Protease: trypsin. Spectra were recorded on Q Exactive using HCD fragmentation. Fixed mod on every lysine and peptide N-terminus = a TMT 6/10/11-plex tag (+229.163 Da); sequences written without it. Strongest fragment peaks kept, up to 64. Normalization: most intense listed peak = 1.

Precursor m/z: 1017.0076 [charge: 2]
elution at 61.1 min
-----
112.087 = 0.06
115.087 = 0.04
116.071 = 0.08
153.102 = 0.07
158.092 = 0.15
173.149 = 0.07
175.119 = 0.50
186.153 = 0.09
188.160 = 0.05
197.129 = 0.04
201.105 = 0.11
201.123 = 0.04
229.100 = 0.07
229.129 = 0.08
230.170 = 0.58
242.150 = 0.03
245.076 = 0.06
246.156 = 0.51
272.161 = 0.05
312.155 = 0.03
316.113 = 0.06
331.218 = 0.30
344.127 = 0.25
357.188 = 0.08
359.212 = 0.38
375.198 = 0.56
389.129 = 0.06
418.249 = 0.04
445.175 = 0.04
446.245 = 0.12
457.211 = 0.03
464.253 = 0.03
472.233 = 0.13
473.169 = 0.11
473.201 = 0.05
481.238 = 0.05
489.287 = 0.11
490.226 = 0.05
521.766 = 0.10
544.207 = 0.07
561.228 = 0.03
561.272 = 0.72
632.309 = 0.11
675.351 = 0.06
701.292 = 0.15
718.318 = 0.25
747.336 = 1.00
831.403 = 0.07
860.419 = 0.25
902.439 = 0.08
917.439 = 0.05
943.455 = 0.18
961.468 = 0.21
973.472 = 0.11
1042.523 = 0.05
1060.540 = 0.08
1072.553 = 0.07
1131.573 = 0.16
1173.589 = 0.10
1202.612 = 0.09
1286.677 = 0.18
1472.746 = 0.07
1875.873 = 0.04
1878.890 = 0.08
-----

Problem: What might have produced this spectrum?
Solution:
  ESDADITVAALPMDEAR	0.99

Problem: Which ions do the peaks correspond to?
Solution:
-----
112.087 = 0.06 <imm(R-NH3)>
115.087 = 0.04 <n/a>
116.071 = 0.08 <n/a>
153.102 = 0.07 <n/a>
158.092 = 0.15 <y1-NH3>
173.149 = 0.07 <n/a>
175.119 = 0.50 <y1>
186.153 = 0.09 <n/a>
188.160 = 0.05 <n/a>
197.129 = 0.04 <n/a>
201.105 = 0.11 <int(PM-CO)>
201.123 = 0.04 <int(TV)>
229.100 = 0.07 <int(PM)>
229.129 = 0.08 <y2-NH3>
230.170 = 0.58 <tag ion>
242.150 = 0.03 <int(VAA)>
245.076 = 0.06 <int(DE)>
246.156 = 0.51 <y2>
272.161 = 0.05 <int(TVA)>
312.155 = 0.03 <n/a>
316.113 = 0.06 <int(DEA)>
331.218 = 0.30 <a1>
344.127 = 0.25 <int(PMD)>
357.188 = 0.08 <y3-H2O>
359.212 = 0.38 <b1>
375.198 = 0.56 <y3>
389.129 = 0.06 <int(SDAD)>
418.249 = 0.04 <a2>
445.175 = 0.04 <n/a>
446.245 = 0.12 <b2>
457.211 = 0.03 <int(LPMD)>
464.253 = 0.03 <n/a>
472.233 = 0.13 <n/a>
473.169 = 0.11 <int(PMDE)>
473.201 = 0.05 <y4-NH3>
481.238 = 0.05 <n/a>
489.287 = 0.11 <n/a>
490.226 = 0.05 <y4>
521.766 = 0.10 <n/a>
544.207 = 0.07 <int(PMDEA)>
561.228 = 0.03 <n/a>
561.272 = 0.72 <b3>
632.309 = 0.11 <b4>
675.351 = 0.06 <n/a>
701.292 = 0.15 <y6-NH3>
718.318 = 0.25 <y6>
747.336 = 1.00 <b5>
831.403 = 0.07 <y7>
860.419 = 0.25 <b6>
902.439 = 0.08 <y8>
917.439 = 0.05 <n/a>
943.455 = 0.18 <b7-H2O>
961.468 = 0.21 <b7>
973.472 = 0.11 <y9>
1042.523 = 0.05 <b8-H2O>
1060.540 = 0.08 <b8>
1072.553 = 0.07 <y10>
1131.573 = 0.16 <b9>
1173.589 = 0.10 <y11>
1202.612 = 0.09 <b10>
1286.677 = 0.18 <y12>
1472.746 = 0.07 <y14>
1875.873 = 0.04 <n/a>
1878.890 = 0.08 <n/a>
-----

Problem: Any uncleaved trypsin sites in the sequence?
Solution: No site was missed.